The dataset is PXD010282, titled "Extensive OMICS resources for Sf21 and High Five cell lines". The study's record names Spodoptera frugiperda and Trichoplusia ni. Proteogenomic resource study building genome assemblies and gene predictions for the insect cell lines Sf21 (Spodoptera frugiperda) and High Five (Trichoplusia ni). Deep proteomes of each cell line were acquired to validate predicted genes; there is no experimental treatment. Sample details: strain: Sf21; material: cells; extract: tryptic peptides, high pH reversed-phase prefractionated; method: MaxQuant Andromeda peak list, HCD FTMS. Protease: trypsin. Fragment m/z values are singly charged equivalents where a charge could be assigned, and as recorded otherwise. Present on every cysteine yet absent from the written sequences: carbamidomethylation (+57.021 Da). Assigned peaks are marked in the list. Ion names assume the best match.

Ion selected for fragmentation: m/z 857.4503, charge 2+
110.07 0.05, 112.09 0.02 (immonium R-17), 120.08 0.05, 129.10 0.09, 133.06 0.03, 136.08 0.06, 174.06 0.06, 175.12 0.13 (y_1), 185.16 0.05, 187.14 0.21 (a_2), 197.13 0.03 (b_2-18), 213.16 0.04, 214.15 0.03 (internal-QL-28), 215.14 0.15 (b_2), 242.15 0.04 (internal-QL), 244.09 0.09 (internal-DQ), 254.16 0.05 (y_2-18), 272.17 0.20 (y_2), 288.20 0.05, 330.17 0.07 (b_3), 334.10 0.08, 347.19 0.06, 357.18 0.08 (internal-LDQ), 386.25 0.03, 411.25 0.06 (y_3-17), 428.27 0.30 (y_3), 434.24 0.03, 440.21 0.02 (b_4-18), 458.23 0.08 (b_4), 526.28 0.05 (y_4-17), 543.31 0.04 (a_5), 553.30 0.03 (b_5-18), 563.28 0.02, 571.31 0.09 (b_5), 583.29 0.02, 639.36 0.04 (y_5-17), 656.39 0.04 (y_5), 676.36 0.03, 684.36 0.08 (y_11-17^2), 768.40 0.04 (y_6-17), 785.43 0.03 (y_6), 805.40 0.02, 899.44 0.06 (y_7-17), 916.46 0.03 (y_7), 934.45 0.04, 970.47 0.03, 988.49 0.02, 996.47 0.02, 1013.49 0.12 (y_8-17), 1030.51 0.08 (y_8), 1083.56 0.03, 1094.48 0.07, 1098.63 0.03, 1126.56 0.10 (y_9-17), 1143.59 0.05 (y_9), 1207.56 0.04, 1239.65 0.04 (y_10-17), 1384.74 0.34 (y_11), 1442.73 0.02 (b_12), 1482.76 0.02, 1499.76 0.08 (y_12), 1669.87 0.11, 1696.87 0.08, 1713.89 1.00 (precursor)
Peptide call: TLDQLLNMEIDRPR
Assignment confidence: confident, 99%
Modifications: none | Theoretical neutral mass: 1712.8880 Da | Cleavages seen: 11 of 13 | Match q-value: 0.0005 | Organism: Spodoptera frugiperda | Measured neutral mass: 1712.886 Da | Order not shown by the fragments: T1-L2, I10-D11